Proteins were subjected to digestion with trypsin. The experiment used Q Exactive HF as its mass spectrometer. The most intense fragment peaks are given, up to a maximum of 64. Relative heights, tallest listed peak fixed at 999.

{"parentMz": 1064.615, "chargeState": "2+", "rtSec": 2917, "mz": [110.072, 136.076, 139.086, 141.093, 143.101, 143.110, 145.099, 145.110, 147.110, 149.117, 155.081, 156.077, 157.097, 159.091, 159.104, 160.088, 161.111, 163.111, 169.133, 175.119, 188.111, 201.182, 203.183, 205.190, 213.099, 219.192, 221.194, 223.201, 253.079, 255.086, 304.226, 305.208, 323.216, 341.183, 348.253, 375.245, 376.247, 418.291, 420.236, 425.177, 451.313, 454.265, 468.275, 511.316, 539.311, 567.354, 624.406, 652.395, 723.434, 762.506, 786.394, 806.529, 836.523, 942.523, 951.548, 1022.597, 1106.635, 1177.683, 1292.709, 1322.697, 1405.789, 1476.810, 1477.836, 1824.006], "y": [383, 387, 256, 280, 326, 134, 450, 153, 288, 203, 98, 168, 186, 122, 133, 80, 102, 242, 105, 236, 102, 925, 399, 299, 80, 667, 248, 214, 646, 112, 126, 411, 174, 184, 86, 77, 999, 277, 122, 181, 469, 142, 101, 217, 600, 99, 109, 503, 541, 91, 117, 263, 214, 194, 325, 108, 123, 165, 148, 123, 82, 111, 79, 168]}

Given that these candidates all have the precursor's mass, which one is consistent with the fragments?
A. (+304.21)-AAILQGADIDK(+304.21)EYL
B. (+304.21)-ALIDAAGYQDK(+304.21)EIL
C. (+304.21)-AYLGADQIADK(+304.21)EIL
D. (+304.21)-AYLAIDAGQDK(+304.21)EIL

Candidate D.

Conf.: 99%
Matched peaks:
mz,ion
376.247,b1
539.311,b2
723.434,b4
652.395,b3
136.076,imm(Y)
951.548,b6
806.529,y4
511.316,a2
836.523,b5
942.523,b12 2+
1177.683,y8
1292.709,y9
1106.635,y7
1322.697,b10
1476.810,y11
624.406,a3
1022.597,b7
348.253,a1
1405.789,y10